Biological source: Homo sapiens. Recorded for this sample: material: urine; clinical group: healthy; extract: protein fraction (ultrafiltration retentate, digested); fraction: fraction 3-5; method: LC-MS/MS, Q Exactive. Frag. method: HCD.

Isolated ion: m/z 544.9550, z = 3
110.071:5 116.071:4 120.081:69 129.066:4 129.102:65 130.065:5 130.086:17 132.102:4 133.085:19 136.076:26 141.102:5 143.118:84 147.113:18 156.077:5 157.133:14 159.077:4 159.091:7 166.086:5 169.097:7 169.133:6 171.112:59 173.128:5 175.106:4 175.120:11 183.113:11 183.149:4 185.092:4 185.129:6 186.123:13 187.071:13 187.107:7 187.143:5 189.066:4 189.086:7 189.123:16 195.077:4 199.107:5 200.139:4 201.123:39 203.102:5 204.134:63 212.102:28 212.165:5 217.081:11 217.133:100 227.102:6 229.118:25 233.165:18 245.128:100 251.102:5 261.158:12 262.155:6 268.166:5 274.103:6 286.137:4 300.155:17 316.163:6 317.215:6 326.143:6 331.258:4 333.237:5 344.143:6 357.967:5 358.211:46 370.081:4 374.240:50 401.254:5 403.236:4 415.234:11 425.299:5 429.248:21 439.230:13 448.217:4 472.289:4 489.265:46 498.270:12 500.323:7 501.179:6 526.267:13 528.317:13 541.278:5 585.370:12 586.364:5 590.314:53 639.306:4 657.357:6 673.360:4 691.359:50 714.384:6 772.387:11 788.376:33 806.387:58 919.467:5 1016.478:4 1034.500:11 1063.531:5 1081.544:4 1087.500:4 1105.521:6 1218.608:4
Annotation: y1 at 147.113 | y2 at 204.134 | y3 at 317.215 | y4 at 374.240 | y5 at 489.265 | y6 at 590.314 | y7 at 691.359 | y8 at 806.387 | y9 at 919.467 | y10 at 1034.500 | y12 at 1218.608 | b2 at 171.112 | b3 at 268.166 | b4 at 415.234 | b5 at 528.317 | b7 at 714.384 | y1-H2O at 129.102 | y1-NH3 at 130.086 | y2-H2O at 186.123 | y2-NH3 at 187.107 | y8-H2O at 788.376 | y10-H2O at 1016.478 | a2 at 143.118 | a5 at 500.323 | int(AP-CO) at 141.102 | int(LA-CO) at 157.133 | int(AD-CO) at 159.077 | int(AP) at 169.097 | int(TT-CO) at 175.106 | int(TT-H2O) at 185.092 | int(LA) at 185.129 | int(AD) at 187.071 | int(DT-CO) at 189.086 | int(DL-CO) at 201.123 | int(TT) at 203.102 | int(DT) at 217.081 | int(PF-CO) at 217.133 | int(DL) at 229.118 | int(FL-CO) at 233.165 | int(PF) at 245.128 | int(FL) at 261.158 | int(TDG) at 274.103 | int(DGL) at 286.137 | int(LAD) at 300.155 | int(APF) at 316.163 | int(DLD) at 344.143 | int(PFL) at 358.211 | int(APFL) at 429.248 | int(PFLADL) at 657.357 | imm(F) at 120.081
Ranked matches: {"VAPFLADLDTTDGLGK": "firm, 99%"}
PTMs: none
Elemental formula: C73H117N17O25
Calculated monoisotopic mass: 1631.8407 Da
Precursor mass error: +1.5 ppm
Protein: Nidogen-1 (NID1, P14543)
Precursor neutral mass: 1631.843 Da